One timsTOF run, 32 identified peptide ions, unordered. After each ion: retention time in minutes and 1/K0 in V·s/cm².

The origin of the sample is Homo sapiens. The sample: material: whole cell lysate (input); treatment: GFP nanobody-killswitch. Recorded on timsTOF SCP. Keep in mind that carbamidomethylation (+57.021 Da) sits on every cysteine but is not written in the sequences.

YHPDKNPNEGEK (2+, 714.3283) RT 10.6 min; 1/K0 = 0.957
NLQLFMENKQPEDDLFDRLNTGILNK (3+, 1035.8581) RT 52.7 min; 1/K0 = 1.105
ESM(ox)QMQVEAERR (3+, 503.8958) RT 18.1 min; 1/K0 = 0.784
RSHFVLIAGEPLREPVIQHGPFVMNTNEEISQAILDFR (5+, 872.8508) RT 54.5 min; 1/K0 = 1.094
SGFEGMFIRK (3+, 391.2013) RT 32.8 min; 1/K0 = 0.705
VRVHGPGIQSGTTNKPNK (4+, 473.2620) RT 11.9 min; 1/K0 = 0.844
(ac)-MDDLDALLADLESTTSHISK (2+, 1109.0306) RT 64.3 min; 1/K0 = 1.348
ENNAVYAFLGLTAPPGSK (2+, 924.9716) RT 52.5 min; 1/K0 = 1.162
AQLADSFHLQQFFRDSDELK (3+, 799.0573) RT 47.0 min; 1/K0 = 1.001
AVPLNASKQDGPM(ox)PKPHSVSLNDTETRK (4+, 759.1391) RT 19.0 min; 1/K0 = 1.022
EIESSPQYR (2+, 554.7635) RT 14.3 min; 1/K0 = 0.867
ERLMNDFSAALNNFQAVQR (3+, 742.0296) RT 46.2 min; 1/K0 = 0.893
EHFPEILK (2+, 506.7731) RT 13.3 min; 1/K0 = 0.870
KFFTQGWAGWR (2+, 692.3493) RT 38.9 min; 1/K0 = 0.973
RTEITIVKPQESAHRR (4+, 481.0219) RT 14.5 min; 1/K0 = 0.818
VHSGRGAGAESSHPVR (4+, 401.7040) RT 10.3 min; 1/K0 = 0.760
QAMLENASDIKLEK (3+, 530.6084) RT 29.6 min; 1/K0 = 0.830
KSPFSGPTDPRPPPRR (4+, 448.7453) RT 16.0 min; 1/K0 = 0.771
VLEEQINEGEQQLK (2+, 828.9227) RT 28.5 min; 1/K0 = 1.062
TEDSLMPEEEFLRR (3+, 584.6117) RT 38.3 min; 1/K0 = 0.864
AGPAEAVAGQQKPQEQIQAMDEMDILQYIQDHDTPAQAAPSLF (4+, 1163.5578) RT 61.2 min; 1/K0 = 1.079
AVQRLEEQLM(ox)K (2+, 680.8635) RT 19.6 min; 1/K0 = 1.003
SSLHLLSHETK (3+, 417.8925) RT 17.2 min; 1/K0 = 0.722
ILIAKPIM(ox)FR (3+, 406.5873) RT 35.4 min; 1/K0 = 0.778
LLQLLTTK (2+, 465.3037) RT 37.5 min; 1/K0 = 0.818
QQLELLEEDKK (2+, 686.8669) RT 26.0 min; 1/K0 = 1.005
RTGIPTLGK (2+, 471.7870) RT 19.9 min; 1/K0 = 0.822
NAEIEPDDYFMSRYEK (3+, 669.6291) RT 36.3 min; 1/K0 = 0.940
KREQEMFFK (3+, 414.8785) RT 19.5 min; 1/K0 = 0.755
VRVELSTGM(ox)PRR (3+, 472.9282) RT 21.8 min; 1/K0 = 0.788
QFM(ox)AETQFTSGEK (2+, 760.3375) RT 29.6 min; 1/K0 = 1.039
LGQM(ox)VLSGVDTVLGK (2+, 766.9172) RT 42.5 min; 1/K0 = 1.052